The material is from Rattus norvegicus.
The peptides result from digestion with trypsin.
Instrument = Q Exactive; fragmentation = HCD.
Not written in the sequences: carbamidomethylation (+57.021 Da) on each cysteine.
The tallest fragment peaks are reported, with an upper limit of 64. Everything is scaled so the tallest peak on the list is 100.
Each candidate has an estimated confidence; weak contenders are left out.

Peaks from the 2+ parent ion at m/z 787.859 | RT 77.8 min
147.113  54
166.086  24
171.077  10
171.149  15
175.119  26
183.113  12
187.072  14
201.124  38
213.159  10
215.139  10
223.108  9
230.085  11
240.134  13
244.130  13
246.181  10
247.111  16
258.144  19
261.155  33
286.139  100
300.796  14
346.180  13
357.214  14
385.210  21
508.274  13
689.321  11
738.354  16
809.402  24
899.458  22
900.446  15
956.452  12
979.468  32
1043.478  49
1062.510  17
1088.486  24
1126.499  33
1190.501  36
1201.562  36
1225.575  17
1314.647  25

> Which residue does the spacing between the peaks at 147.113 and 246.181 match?
That is a gap of 99.068, so it matches valine (V) (residue mass 99.068).

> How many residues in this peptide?
14 residues.

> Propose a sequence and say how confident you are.
ADVVM(ox)SM(ox)ATEDFVK
P(correct): 99%

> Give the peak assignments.
m/z 147.113: y1
m/z 187.072: b2
m/z 246.181: y2
m/z 247.111: internal VM(ox)
m/z 258.144: a3
m/z 286.139: b3
m/z 346.180: internal VVM(ox)
m/z 357.214: a4
m/z 385.210: b4
m/z 508.274: y4
m/z 738.354: y6
m/z 809.402: y7
m/z 956.452: y8
m/z 979.468: y9-64
m/z 1043.478: y9
m/z 1190.501: y10
m/z 1225.575: y11-64

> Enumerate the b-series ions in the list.
b2, b3 and b4.

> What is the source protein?
Hydroxysteroid dehydrogenase-like protein 2 (Hsdl2, Q4V8F9), residues 471 to 484; number of other genes with the same peptide: 1.

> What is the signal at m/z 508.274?
m/z 508.274 is y4: the last 4 residues (DFVK), charge 1+.